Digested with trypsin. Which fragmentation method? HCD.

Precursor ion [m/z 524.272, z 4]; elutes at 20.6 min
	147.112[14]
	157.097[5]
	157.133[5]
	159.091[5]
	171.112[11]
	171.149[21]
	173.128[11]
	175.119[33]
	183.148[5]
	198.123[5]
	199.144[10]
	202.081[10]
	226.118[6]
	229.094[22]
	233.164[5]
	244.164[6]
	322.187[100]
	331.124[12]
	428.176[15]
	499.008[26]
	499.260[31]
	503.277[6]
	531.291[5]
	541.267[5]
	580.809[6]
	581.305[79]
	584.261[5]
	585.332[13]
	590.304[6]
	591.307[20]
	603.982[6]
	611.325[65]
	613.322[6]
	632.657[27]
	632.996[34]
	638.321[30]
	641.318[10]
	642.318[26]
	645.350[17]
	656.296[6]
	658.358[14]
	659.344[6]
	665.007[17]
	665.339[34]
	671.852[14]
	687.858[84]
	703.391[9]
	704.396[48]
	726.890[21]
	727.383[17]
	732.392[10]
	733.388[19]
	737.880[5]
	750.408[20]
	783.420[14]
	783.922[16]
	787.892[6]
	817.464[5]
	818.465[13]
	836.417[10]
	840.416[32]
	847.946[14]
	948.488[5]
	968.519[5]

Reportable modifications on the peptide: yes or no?
Yes. Reportable: deamidation on N16.

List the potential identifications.
TPSNELYKPLRAEGTN[Deamidated]FR
Match confidence: firm, 99%
Other candidates: none

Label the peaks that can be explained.
y2: 322.187
y10^2: 581.305
y16^3 isotope: 632.996
y17^3 isotope: 665.339
y1: 175.119
y17^4 isotope: 499.260
y16^3: 632.657
y17^4: 499.008
b6: 642.318
y12^2: 726.890
b13^2: 750.408
y11^2: 645.350
y17^3: 665.007
y13^2 isotope: 783.922
internal-PSNE: 428.176
y14^2: 847.946
y13^2: 783.420
internal-SNE: 331.124
a2: 171.112
y16^2: 948.488